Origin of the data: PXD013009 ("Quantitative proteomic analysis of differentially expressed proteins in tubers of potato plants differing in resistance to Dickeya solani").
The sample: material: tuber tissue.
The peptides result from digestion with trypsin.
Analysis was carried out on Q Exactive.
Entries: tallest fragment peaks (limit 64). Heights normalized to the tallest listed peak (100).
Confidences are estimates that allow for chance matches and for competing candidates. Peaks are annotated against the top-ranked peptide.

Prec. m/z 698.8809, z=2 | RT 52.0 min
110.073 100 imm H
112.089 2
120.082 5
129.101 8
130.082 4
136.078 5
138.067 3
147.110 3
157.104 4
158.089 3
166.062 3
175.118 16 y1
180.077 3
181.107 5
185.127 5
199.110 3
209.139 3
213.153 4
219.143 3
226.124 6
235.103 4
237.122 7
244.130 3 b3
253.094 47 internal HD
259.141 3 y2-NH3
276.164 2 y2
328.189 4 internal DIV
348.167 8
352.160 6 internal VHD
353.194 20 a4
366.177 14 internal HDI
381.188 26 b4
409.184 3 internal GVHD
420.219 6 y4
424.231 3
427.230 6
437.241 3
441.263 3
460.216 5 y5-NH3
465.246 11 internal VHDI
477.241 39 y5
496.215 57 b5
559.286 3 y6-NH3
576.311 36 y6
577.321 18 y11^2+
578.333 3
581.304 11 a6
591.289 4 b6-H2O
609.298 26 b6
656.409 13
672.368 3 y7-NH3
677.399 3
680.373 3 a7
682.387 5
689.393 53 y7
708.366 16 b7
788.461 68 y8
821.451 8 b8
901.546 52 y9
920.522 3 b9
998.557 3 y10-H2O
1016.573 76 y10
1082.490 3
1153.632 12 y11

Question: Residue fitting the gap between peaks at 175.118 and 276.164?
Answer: The two peaks differ by 101.046; this matches threonine (T), residue mass 101.048.

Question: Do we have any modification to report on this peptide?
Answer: Nope.

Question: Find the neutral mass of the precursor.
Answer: By the relation M = (m/z − 1.00728) × 2, M is 1395.747 Da.

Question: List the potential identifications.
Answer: SGVHDIVLVGGSTR
Estimated confidence: very high
Next best: n/a